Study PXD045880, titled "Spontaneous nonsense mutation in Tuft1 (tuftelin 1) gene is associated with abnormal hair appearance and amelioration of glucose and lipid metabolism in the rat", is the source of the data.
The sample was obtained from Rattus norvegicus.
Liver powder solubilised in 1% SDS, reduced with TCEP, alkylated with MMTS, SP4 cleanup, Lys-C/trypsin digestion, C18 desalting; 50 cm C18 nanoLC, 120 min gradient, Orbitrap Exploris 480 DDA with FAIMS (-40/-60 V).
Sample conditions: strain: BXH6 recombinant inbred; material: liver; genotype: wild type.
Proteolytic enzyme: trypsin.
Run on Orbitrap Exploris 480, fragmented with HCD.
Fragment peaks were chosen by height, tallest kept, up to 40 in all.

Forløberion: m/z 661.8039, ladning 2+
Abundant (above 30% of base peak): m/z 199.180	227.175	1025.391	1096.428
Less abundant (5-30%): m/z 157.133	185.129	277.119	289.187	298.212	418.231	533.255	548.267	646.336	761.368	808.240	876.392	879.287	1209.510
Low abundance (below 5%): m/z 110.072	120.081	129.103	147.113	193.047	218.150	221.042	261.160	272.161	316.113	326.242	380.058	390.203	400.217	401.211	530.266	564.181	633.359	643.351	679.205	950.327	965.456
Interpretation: ILAC(mmts)DDLDEAAK
Confidence: 99%
Other candidates: n/a
Calculated mass: 1321.5894 Da
Error: +2.9 ppm
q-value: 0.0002
From protein: Succinate--CoA ligase [ADP-forming] subunit beta, mitochondrial (Sucla2, A0A8I6A1U8)
Position in protein: 415-426
Organism: Rattus norvegicus
Ions assigned: 129.103 is y1-H2O; 147.113 is y1; 157.133 is internal LA-CO; 185.129 is internal LA; 193.047 is internal AC(mmts)-CO; 199.180 is a2; 218.150 is y2; 221.042 is internal AC(mmts); 227.175 is b2; 272.161 is y3-NH3; 289.187 is y3; 298.212 is b3; 316.113 is internal DEA; 380.058 is internal C(mmts)DD; 400.217 is y4-H2O; 418.231 is y4; 533.255 is y5; 646.336 is y6; 761.368 is y7; 876.392 is y8; 1025.391 is y9; 1096.428 is y10; 1209.510 is y11